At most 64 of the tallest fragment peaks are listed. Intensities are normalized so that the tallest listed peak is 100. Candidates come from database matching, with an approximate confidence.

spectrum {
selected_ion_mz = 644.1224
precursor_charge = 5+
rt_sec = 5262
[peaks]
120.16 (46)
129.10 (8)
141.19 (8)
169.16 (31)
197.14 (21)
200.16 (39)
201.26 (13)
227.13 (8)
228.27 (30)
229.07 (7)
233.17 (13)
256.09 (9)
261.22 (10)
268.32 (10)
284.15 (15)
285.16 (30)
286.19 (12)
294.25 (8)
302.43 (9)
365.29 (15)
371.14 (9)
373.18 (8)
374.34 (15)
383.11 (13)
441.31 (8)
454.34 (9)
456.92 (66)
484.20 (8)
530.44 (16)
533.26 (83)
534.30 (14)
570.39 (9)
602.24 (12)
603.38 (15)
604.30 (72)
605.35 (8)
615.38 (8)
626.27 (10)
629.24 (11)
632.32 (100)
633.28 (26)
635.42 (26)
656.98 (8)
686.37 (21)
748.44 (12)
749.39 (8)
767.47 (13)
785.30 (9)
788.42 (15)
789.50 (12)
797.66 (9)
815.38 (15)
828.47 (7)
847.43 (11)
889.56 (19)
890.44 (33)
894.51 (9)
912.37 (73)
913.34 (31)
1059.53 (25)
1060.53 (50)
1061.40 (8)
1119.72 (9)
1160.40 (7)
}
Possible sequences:
#1 DRFNVPVADADLEKLPYITFPEGSEEHK (0.90)
PTMs: none | Formula: C145H218N36O47 | Calculated monoisotopic mass: 3215.5775 Da | Precursor mass error: -0.6 ppm | Backbone bonds with an ion: 12 of 27 | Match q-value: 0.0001 | Neutral mass: 3215.576 Da | Stretches of unproven order: D1-N4, A8-L12, E13-I18, S24-E26, H27-K28
Fragment ions: 120.16 -> F immonium; 129.10 -> y(1)-H2O; 284.15 -> y(2); 365.29 -> b(6)^2; 441.31 -> b(8)-H2O^2; 456.92 -> y(8)^2; 530.44 -> y(9)^2; 533.26 -> b(4); 534.30 -> b(4) 13C; 604.30 -> a(5); 615.38 -> b(5)-NH3; 629.24 -> y(5); 632.32 -> b(5); 633.28 -> b(5) 13C; 635.42 -> y(16)^3; 686.37 -> y(6); 767.47 -> y(13)^2 or y(20)-H2O^3; 815.38 -> y(7); 828.47 -> b(7); 912.37 -> y(8); 913.34 -> y(8) 13C; 1059.53 -> y(9); 1160.40 -> y(10)

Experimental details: organism=Salmonella phage SPN3US. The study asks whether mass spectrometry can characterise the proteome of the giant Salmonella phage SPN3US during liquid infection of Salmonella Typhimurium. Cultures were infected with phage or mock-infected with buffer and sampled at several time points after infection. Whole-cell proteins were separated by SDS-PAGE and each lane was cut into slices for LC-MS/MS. Sample conditions: material: cells; medium: M9CA medium with glucose. The enzyme used for digestion was trypsin. Acquired on Orbitrap Fusion Lumos. Fragment masses are of low resolution, good to about 0.5 m/z.